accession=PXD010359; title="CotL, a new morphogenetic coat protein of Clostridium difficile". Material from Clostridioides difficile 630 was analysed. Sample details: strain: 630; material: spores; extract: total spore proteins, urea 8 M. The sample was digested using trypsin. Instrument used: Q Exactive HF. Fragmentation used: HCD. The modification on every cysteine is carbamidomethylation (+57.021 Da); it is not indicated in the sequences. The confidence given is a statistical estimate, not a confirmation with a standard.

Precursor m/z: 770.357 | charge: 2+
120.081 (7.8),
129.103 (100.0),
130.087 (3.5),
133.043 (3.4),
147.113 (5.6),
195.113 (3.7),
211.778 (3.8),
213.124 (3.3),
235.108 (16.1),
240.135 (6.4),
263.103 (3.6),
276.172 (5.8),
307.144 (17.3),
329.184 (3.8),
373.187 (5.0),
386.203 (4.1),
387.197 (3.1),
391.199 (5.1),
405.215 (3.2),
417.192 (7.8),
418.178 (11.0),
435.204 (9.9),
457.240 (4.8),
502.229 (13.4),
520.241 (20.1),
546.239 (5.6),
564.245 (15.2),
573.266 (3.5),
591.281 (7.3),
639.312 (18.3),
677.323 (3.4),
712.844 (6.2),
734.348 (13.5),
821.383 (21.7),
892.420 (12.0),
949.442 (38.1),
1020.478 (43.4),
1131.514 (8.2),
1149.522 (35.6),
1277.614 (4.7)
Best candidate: DFKEAGASGIEQCK
Est. probability: 99%
PTMs: only the fixed ones | Chemical formula: C64H102N18O24S | Theoretical neutral mass: 1538.7035 Da | Intensity explained: 95% | Backbone bonds with an ion: 13 of 13 | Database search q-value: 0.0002 | From protein: Spore coat protein CotB (cotB, Q18C29) | Residues: 261-274 | Organism: Clostridioides difficile | Stretches of unproven order: none
Fragment assignments: 120.081 (immonium F), 129.103 (y1-H2O), 130.087 (y1-NH3), 133.043 (immonium C(cam)), 147.113 (y1), 235.108 (a2), 263.103 (b2), 276.172 (int. FK), 307.144 (y2), 329.184 (int. KEA), 373.187 (b3-H2O), 386.203 (int. KEAG), 391.199 (b3), 405.215 (int. FKE), 417.192 (y3-H2O), 418.178 (y3-NH3), 435.204 (y3), 502.229 (b4-H2O), 520.241 (b4), 546.239 (y4-H2O), 564.245 (y4), 573.266 (b5-H2O), 591.281 (b5), 639.312 (y12(2+)), 677.323 (y5), 712.844 (y13(2+)), 734.348 (y6), 821.383 (y7), 892.420 (y8), 949.442 (y9), 1020.478 (y10), 1131.514 (y11-H2O), 1149.522 (y11), 1277.614 (y12)